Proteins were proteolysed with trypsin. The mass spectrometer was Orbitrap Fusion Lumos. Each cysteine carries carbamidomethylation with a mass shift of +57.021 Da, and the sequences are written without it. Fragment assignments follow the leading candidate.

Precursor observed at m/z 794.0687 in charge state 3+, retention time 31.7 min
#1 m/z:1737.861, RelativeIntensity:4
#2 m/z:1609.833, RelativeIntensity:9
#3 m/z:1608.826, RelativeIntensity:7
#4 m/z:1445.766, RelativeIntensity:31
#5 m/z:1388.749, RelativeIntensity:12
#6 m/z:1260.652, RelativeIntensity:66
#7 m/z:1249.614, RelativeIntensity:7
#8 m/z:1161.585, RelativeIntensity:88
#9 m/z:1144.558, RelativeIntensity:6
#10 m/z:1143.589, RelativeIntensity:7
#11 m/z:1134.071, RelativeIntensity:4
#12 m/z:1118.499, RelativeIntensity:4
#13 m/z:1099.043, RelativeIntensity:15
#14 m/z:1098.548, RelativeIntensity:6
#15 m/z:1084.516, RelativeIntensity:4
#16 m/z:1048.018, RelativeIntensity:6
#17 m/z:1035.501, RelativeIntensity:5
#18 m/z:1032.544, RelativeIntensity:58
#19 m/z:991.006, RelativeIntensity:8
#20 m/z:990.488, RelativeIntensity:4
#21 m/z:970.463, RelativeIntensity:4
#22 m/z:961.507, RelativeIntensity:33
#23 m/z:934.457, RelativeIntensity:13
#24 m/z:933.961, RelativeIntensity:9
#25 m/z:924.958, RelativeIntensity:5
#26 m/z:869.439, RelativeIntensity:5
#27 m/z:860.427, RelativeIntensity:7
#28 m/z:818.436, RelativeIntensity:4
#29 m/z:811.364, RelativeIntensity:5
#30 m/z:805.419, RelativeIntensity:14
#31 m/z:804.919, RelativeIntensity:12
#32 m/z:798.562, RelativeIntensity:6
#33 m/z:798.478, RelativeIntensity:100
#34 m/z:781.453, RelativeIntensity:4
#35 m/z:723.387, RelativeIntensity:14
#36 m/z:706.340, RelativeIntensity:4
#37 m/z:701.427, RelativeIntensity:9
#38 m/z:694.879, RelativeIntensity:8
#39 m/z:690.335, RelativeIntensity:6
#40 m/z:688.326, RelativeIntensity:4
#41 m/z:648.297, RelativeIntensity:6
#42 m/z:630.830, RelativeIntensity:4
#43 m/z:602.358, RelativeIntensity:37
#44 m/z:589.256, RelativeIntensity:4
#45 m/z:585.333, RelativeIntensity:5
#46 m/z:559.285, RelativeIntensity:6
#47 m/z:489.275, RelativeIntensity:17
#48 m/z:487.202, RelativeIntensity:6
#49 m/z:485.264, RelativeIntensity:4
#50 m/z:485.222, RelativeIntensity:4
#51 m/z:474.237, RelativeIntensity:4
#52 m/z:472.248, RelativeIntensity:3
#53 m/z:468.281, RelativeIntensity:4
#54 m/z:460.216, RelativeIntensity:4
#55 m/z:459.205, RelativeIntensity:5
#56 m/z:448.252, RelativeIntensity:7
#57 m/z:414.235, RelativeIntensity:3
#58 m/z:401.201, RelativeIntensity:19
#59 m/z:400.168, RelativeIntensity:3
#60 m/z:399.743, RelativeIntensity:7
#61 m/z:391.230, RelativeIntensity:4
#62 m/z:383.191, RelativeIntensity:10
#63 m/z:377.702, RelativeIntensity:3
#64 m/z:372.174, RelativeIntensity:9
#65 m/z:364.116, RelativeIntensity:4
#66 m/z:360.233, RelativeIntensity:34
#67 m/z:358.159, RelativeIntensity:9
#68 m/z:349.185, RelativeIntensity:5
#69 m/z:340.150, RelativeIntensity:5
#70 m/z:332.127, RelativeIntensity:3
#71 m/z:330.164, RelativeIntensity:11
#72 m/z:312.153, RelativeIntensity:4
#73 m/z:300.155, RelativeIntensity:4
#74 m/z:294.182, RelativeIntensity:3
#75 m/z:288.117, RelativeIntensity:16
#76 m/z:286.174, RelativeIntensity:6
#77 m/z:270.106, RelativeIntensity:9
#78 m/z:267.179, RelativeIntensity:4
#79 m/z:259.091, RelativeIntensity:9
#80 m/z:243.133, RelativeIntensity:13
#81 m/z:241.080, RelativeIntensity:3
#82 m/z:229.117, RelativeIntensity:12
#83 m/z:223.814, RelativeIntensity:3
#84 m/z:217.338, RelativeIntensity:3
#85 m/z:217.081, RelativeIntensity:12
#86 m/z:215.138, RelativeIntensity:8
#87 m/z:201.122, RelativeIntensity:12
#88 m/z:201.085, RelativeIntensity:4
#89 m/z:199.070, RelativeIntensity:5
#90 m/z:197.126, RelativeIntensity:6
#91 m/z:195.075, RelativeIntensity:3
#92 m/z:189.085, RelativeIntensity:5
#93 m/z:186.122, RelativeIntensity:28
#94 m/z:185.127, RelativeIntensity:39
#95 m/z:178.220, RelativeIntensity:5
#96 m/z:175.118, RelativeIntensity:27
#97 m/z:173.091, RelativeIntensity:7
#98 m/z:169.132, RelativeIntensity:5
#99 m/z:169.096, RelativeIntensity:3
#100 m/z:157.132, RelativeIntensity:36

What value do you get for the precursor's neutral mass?
2379.184 Da, obtained as 3 × (m/z − 1.00728).

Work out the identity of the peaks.
a2+ = 157.132, internal PV-CO = 169.132, internal AT = 173.091, y1+ = 175.118, b2+ = 185.127, internal GK = 186.122, internal TD-CO = 189.085, internal PV = 197.126, internal TD-H2O = 199.070, internal EA = 201.085, internal DL-CO = 201.122, internal LE-CO = 215.138, internal TD = 217.081, internal DL = 229.117, internal EE-H2O = 241.080, internal LE = 243.133, internal EE = 259.091, internal ATD-H2O = 270.106, b3+ = 286.174, internal ATD = 288.117, internal VEA = 300.155, internal TDL-H2O = 312.153, internal TDL = 330.164, internal AM[+31.9898]P = 332.127, internal DLE-H2O = 340.150, internal YGK = 349.185, internal DLE = 358.159, y3+ = 360.233, internal EAM[+31.9898] = 364.116, internal LEE = 372.174, b4-H2O+ = 383.191, y7-NH3++ = 391.230, y7++ = 399.743, b4+ = 401.201, internal GKVE = 414.235, internal YGKV = 448.252, internal TDLE = 459.205, y4-NH3+ = 472.248, internal DLEE = 487.202, y4+ = 489.275, y5-NH3+ = 585.333, y5+ = 602.358, y11++ = 630.830, y12++ = 694.879, y6+ = 701.427, y13++ = 723.387, y7-NH3+ = 781.453, y7+ = 798.478, y14++ = 804.919, y14++ isotope = 805.419, y15-H2O++ = 860.427, y15++ = 869.439, y16-H2O++ = 924.958, y16++ = 933.961, y16++ isotope = 934.457, y8+ = 961.507, y9+ = 1032.544, y18++ = 1048.018, y19++ = 1098.548, y19++ isotope = 1099.043, y10-NH3+ = 1144.558, y10+ = 1161.585, y11+ = 1260.652, y12+ = 1388.749, y13+ = 1445.766, y14+ = 1608.826, y14+ isotope = 1609.833, y15+ = 1737.861

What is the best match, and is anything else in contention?
LATDLEEYGKVEAM[+31.9898]PVLEGKR (high)

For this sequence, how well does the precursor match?
Compared with the calculated m/z (794.0737), the error amounts to -6.3 ppm.

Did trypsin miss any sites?
Yes, 2: after K10 and K20.

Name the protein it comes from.
Translation initiation factor IF-3 (Fjoh_0025, A5FP02), residues 98 to 118.